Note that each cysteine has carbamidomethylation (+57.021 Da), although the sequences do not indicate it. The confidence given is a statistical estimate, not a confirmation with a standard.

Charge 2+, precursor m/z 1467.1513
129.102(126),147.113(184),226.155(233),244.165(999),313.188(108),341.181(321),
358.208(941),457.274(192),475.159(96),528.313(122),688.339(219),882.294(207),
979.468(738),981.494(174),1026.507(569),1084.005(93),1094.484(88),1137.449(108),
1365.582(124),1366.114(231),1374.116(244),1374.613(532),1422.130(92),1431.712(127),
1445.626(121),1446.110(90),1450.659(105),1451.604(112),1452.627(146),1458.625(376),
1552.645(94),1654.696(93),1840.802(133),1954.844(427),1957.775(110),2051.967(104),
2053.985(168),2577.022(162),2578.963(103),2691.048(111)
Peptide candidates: {"ADQCYEDVRVSQTTWDSGFCAVNPK": "99%"}
PTMs: only the fixed ones; Molecular formula: C124H185N35O44S2; Species: Homo sapiens; Neutral mass: 2932.288 Da; Residues the ladder does not order: A1-D2, Q3-C4, Y5-E6, V8-R9, V10-Q12, T14-W15, S17-F19
Identified fragments: 129.102 [y1-H2O] | 147.113 [y1] | 226.155 [y2-H2O] | 244.165 [y2] | 341.181 [y3-NH3] | 358.208 [y3] | 457.274 [y4] | 475.159 [b4] | 528.313 [y5] | 688.339 [y6] | 882.294 [b7] | 979.468 [y9] | 1026.507 [y18++] | 1084.005 [y19++] | 1094.484 [y10] | 1137.449 [b9] | 1365.582 [y23-NH3++] | 1374.116 [y23++] | 1374.613 [y23++ isotope] | 1451.604 [b12] | 1458.625 [prec-NH3++] | 1552.645 [b13] | 1954.844 [b16] | 2051.967 [y18]

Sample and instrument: The sample is from Homo sapiens. Conditions of this sample: extract: whole proteome; method: triplex SILAC (light/medium/heavy), basic reversed-phase fractionation, Q Exactive; silac mix: light DMSO, medium lenalidomide 1 uM, heavy lenalidomide 10 uM; fraction: 03. Cleavage enzyme: trypsin. The method of fragmentation was HCD.